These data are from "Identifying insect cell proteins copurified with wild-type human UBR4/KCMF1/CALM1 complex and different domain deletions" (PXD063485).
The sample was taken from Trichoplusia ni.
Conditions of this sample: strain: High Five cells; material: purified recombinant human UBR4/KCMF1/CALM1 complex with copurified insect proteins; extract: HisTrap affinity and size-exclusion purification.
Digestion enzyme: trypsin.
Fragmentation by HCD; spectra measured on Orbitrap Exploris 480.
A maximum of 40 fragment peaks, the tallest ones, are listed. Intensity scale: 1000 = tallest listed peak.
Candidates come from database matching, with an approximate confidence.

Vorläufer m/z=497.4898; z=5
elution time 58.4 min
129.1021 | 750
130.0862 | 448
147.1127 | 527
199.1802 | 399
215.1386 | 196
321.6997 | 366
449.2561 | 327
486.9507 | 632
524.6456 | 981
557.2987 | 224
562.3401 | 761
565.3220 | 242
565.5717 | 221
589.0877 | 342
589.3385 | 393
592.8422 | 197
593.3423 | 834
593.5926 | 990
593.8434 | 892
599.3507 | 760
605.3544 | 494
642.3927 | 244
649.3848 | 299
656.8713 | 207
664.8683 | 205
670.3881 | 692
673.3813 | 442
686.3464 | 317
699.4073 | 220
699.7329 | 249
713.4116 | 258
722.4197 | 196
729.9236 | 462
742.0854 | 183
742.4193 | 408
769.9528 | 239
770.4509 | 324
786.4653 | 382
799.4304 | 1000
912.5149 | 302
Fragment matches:
147.1127 y1
673.3813 y11²⁺
449.2561 y11³⁺
729.9236 y12²⁺
486.9507 y12³⁺
786.4653 y13²⁺
524.6456 y13³⁺
562.3401 y14³⁺
605.3544 y15³⁺
599.3507 b5
670.3881 b6
799.4304 b7
912.5149 b8
742.4193 b13²⁺
129.1021 y1-H2O
130.0862 y1-NH3
664.8683 y11-NH3²⁺
199.1802 a2
642.3927 a6
Rank 1: ILRDTAELLIHHARRQTAIQK - 90%
Molecular formula: C108H187N37O30 | Theoretical neutral mass: 2482.4245 Da | Precursor mass error: -4.8 ppm | Matched intensity: 58% | Bond coverage: 8 of 20 | Measured neutral mass: 2482.413 Da | Residues the ladder does not order: I1-T5, H11-A13, R14-Q20